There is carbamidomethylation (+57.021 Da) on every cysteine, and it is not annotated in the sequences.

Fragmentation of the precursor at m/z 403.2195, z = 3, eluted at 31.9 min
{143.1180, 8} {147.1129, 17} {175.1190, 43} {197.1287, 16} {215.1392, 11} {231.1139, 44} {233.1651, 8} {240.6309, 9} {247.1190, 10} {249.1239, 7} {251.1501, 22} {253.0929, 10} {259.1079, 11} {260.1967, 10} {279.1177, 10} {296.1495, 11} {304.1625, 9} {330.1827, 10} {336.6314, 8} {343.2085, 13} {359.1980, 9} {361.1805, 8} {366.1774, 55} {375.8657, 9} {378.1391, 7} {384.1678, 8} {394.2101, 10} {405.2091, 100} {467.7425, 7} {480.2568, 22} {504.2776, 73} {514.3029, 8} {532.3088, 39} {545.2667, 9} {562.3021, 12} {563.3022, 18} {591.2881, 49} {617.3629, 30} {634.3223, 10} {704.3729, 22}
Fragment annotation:
175.1190 → y1 +R
304.1625 → y2 +E
405.2091 → y3 +T
504.2776 → y4 +V
617.3629 → y5 +L
251.1501 → b2 +IH
366.1774 → b3 +D
591.2881 → b5 +PQ
296.1495 → b5++
704.3729 → b6 +L
253.0929 → int. HD
Peptide call: IHDPQLVTER
ID confidence: very strong
Modified residues: none
Formula: C52H86N16O17
Calculated mass: 1206.6357 Da
Source protein: Aspartate--tRNA ligase, cytoplasmic (DARS1, Q3SYZ4)
Protein's organism: Bos taurus
Order taken from the database: I1-H2, P4-Q5

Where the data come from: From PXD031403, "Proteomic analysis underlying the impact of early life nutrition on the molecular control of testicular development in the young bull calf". This one is from Bos taurus. Recorded for this sample: material: testes parenchyma. Proteins were digested with trypsin. Instrument: Q Exactive (fragmentation by HCD).